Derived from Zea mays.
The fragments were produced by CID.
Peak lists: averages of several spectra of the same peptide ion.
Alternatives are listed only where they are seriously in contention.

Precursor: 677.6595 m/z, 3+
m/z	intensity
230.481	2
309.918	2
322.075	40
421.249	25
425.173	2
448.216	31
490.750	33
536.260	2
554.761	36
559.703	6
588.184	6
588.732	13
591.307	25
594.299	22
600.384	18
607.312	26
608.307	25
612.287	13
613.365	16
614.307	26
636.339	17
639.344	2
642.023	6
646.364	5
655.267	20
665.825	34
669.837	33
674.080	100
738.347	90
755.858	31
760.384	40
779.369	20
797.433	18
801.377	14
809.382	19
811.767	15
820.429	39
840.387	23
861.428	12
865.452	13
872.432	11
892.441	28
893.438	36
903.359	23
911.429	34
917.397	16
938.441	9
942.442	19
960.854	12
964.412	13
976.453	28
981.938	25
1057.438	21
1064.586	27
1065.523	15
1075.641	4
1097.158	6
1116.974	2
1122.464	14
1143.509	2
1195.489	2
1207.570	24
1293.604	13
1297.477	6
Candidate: AGYKPFDISNEAMDAVFR
Match confidence: probable, 90%
PTMs: none
Bonds covered: 7 of 17
Residues whose order the peaks leave open: A1-D7, S9-N10, D14-A15, V16-R18
Labelled peaks: y3 = 421.25 | y5 = 607.31 | y6 = 738.35 | b7 = 779.37 | y7 = 809.38 | b8 = 892.44 | y8 = 938.44 | y10-NH3 = 1122.46 | b12 = 1293.60